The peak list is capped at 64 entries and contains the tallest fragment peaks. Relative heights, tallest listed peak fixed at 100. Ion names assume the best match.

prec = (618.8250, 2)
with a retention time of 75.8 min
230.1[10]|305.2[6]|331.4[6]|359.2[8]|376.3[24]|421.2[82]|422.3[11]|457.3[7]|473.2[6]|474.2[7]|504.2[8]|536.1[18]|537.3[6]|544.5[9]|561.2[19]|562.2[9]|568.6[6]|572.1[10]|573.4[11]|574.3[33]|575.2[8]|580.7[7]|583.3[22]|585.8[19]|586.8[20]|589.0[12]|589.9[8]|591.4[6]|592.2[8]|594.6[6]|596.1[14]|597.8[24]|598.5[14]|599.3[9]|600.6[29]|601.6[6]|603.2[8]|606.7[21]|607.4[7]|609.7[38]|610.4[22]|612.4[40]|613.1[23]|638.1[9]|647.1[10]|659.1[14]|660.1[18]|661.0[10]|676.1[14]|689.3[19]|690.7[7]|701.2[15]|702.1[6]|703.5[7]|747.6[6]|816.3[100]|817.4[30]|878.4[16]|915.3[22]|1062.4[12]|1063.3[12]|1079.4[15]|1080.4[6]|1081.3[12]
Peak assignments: 421.2 is y3 +VFR, 536.1 is y4 +D, 878.4 is y7 +NVE, 359.2 is b1 +[TMT6plex]-E, 473.2 is b2 +N, 572.1 is b3 +V, 701.2 is b4 +E, 816.3 is b5 +D, 915.3 is b6 +V, 1062.4 is b7 +F, 305.2 is y2-NH3, 609.7 is p-H2O^2, 422.3 is y3 13C, 537.3 is y4 13C, 702.1 is b4 13C, 817.4 is b5 13C
Assignment: [TMT6plex]-ENVEDVFR (prob. 0.99)
Error: +0.4 ppm | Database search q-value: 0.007 | Precursor neutral mass: 1235.635 Da | Stretches of unproven order: none

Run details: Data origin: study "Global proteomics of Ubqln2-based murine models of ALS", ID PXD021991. Organisms in this study: Homo sapiens and Mus musculus. Sample conditions: material: hippocampus; tmt channels: Ubqln2 knockout and wild type littermates mixed; method: TMT10-plex SPS-MS3, Orbitrap Fusion; fraction: 8. Proteins were cut into peptides with trypsin. Tandem mass spectra were obtained by CID. Fragment masses are of low resolution, good to about 0.5 m/z.